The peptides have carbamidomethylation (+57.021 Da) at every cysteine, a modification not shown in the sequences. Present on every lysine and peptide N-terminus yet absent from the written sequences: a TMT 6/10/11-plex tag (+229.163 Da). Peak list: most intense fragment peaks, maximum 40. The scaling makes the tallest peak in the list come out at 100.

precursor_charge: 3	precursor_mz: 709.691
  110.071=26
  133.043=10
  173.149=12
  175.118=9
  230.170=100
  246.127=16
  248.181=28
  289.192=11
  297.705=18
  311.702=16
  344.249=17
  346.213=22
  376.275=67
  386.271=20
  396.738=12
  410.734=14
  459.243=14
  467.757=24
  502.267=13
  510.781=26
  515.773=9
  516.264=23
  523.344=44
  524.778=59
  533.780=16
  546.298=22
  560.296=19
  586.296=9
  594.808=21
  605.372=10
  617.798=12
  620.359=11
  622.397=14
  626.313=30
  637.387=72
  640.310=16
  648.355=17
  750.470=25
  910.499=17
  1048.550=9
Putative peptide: RVHS[Phospho]ENNACINFK - 0.99
Modified residues: phosphorylation on S4; Formula: C82[13C]8H146N25[15N]2O28PS; Monoisotopic mass: 2126.0498 Da; Explained intensity: 64%; Backbone bonds with an ion: 7 of 12; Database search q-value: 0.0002; From protein: Cyclin-dependent kinase 14 (CDK14, O94921); Observed mass: 2126.051 Da; Residues whose order the peaks leave open: V2-H3, S4-A8
Matched peaks:
- 110.071: Imm-H
- 133.043: Imm-C(cam)
- 230.170: cleaved tag
- 311.702: b_3 2+
- 346.213: b_4-H3PO4 2+
- 376.275: y_1
- 386.271: b_1
- 410.734: b_5-H3PO4 2+
- 467.757: b_6-H3PO4 2+
- 523.344: y_2
- 524.778: b_7-H3PO4 2+
- 560.296: b_8-H3PO4 2+
- 605.372: b_3-NH3
- 620.359: y_3-NH3
- 622.397: b_3
- 637.387: y_3
- 640.310: b_9-H3PO4 2+
- 750.470: y_4
- 910.499: y_5
- 1048.550: b_7-H3PO4

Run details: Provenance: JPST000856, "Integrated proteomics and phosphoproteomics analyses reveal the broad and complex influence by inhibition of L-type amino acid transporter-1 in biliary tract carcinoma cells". This one is from Homo sapiens. The sample: strain: HuCCT1; material: biliary tract cancer cells; extract: IMAC phosphopeptide enrichment. Protein cleavage by trypsin. Spectrometer: Q Exactive.